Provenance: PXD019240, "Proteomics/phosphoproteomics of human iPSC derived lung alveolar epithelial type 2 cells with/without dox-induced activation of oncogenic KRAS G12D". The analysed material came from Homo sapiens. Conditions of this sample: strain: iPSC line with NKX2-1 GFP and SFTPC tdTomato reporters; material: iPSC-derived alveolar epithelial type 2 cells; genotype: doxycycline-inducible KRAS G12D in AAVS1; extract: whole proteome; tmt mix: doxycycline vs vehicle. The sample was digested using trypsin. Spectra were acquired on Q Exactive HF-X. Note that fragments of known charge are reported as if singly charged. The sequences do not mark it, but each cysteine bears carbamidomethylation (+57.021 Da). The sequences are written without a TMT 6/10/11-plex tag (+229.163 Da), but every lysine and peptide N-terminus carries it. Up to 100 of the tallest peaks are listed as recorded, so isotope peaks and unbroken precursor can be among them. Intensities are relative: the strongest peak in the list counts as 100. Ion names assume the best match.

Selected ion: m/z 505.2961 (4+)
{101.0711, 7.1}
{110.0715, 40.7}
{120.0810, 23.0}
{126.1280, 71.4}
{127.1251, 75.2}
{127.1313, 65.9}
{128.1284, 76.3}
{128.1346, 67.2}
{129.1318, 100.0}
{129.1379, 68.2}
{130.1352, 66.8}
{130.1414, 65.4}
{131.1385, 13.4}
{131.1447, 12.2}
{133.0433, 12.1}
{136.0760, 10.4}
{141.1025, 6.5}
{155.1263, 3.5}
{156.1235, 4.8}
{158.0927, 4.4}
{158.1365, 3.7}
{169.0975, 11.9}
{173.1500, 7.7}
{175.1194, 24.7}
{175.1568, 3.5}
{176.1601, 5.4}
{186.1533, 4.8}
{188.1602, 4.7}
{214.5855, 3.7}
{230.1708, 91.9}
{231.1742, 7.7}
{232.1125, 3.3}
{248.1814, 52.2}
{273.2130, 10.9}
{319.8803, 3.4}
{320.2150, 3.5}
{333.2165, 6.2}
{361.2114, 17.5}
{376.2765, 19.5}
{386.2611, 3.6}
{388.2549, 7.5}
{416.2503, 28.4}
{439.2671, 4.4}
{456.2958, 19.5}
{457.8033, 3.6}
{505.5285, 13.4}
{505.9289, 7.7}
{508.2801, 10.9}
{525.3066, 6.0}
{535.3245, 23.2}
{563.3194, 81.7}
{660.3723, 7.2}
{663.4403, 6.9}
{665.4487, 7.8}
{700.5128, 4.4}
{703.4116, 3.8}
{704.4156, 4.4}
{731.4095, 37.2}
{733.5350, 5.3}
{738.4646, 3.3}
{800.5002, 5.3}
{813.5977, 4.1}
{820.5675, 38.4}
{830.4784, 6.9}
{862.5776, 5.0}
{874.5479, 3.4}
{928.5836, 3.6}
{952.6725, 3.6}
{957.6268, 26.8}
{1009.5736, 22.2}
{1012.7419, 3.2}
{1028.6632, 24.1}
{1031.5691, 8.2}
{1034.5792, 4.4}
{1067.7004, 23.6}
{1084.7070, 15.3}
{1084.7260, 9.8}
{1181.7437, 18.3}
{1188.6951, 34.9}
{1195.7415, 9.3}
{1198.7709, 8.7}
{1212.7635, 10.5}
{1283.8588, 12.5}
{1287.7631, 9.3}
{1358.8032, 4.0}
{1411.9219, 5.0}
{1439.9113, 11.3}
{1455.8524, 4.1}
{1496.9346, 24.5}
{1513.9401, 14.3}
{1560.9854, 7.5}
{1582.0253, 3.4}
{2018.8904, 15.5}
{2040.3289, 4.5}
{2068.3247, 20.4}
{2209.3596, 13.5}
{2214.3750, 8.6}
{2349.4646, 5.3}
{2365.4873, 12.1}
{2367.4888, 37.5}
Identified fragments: y_1 +K 376.2765, y_2 +K 733.5350, y_3 +S 820.5675, y_4 +H 957.6268, y_4(3+) 319.8803, y_5 +A 1028.6632, y_6 +C 1188.6951, y_7 +V 1287.7631, y_8 +A 1358.8032, y_9 +P 1455.8524, b_1 +W 416.2503, b_2 +F 563.3194, b_3 +P 660.3723, b_4 +A 731.4095, b_5 +V 830.4784, a_1 388.2549, a_2 535.3245, a_4 703.4116, immonium H 110.0715, immonium F 120.0810, immonium C(cam) 133.0433, cleaved tag 230.1708, reporter ion 126.1280, reporter ion 127.1251, reporter ion 127.1313, reporter ion 128.1284, reporter ion 128.1346, reporter ion 129.1318, reporter ion 129.1379, reporter ion 130.1352, reporter ion 130.1414, reporter ion 131.1385, reporter ion 131.1447, cleaved tag M+1 231.1742, y_4(3+) M+1 320.2150
Likeliest peptide: WFPAVCAHSKK (confidence 0.99)
Molecular formula: C86[13C]12H151N20[15N]3O20S | Intensity explained: 65% | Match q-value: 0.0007 | Organism: Homo sapiens | Observed mass: 2017.155 Da | Order not fixed by the main ion series: none